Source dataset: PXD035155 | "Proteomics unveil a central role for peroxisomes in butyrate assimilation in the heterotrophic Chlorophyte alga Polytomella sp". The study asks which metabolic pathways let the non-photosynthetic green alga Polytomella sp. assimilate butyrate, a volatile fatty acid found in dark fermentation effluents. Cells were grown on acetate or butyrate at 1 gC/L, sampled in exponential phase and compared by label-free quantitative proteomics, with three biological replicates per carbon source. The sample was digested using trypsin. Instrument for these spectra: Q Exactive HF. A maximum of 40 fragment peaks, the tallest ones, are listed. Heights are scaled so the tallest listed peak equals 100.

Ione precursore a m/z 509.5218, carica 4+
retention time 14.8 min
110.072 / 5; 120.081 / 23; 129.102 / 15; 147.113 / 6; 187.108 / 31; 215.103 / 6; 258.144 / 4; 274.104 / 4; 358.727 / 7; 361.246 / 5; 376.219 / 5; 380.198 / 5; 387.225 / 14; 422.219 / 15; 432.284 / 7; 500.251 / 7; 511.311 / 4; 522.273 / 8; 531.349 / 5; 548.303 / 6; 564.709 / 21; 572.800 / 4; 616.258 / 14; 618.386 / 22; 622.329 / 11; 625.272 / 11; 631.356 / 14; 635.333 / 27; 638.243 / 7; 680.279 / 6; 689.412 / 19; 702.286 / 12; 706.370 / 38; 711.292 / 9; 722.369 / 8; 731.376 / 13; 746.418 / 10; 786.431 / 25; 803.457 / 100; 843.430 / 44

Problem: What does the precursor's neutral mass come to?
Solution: Neutral mass: 2034.058 Da; formula: (m/z − 1.00728) × 4.

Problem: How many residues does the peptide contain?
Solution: The peptide is 19 residues long.

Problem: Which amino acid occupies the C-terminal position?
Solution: Lysine [K].

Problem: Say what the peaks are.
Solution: 147.113 y1 +K, 376.219 y3 +TQ, 548.303 y5 +TA, 635.333 y6 +S, 706.370 y7 +A, 843.430 y8 +H, 422.219 y8^2, 522.273 y10^2 +TV, 572.800 y11^2 +T, 731.376 y14^2 +GLM(ox), 631.356 b6, 129.102 y1-H2O, 258.144 y2-NH3, 722.369 y14-H2O^2, 110.072 imm(H), 120.081 imm(F)

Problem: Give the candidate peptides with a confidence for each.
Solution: FGIKQGLM(ox)TTVHASTATQK
P(correct): 99%
Runners-up: -

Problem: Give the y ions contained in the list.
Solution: y1, y3, y5, y6, y7, y8, y10, y11 and y14.

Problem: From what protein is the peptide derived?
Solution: Glyceraldehyde-3-phosphate dehydrogenase (PPAR00522_LOCUS9514, A0A7S0V1G1, Polytomella parva), residues 196 to 214 (shared; other genes: 1).

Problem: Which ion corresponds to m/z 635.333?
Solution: The identity of the m/z 635.333 peak is y6: the last 6 residues (STATQK), charge 1+.

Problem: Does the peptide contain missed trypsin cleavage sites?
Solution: Total missed: 1 (after K4).